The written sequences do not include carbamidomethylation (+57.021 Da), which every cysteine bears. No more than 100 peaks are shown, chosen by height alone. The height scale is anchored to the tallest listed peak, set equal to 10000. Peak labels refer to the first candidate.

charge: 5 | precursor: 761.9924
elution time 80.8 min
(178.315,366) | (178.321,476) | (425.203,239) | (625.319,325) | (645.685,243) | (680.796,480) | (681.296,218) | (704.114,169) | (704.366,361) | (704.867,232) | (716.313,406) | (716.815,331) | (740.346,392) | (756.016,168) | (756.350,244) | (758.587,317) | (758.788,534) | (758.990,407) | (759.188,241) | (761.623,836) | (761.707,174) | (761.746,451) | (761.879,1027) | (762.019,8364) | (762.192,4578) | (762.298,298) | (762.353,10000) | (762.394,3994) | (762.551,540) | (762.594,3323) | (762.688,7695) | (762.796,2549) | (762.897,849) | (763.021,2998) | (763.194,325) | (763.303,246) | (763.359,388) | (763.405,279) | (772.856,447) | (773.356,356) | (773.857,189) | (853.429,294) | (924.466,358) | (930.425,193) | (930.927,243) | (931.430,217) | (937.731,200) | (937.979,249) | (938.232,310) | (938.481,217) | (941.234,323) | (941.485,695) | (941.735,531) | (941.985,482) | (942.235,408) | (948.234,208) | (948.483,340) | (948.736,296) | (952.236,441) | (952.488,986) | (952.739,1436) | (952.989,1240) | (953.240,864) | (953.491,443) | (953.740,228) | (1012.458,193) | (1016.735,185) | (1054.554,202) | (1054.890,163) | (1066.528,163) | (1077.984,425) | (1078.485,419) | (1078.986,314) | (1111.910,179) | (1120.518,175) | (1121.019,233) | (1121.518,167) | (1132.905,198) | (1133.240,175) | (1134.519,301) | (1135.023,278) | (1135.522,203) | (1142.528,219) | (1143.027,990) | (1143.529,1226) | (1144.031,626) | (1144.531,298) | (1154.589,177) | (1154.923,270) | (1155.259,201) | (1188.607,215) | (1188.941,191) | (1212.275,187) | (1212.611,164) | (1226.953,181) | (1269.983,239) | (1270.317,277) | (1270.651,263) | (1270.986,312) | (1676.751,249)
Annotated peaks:
704.366	c13 2+
1054.554	c30 3+
1154.589	c33 3+ +NGE
758.587	parent-NH3 5+
952.236	parent 4+
704.867	c13 2+ iso1
758.788	parent-NH3 5+ iso1
758.990	parent-NH3 5+ iso2
759.188	parent-NH3 5+ iso3
952.488	parent 4+ iso1
952.739	parent 4+ iso2
952.989	parent 4+ iso3
1054.890	c30 3+ iso1
1154.923	c33 3+ iso1
1155.259	c33 3+ iso2
Possible peptides:
- RHTKPNPMSGVQGGIVEKEAPLDASNVAIFNGETNK, 0.90
Molecular formula: C163H265N49O54S | Calculated mass: 3804.9217 Da | Error: +1.0 ppm | Bond coverage: 3 of 35
Likely co-fragmented peptide: LVANAEHEDM(+15.99)YAAIDSLYDK/3 at m/z 762.02, with y3 425.203, y5 625.319, y6 740.346, y7 853.429, y8 924.466

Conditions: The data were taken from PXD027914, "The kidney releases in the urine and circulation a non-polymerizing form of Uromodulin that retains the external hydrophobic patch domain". Conditions of this sample: organism: Homo sapiens; method: Orbitrap Fusion Lumos, trypsin digest, EThcD. Enzyme: trypsin. These are EThcD spectra.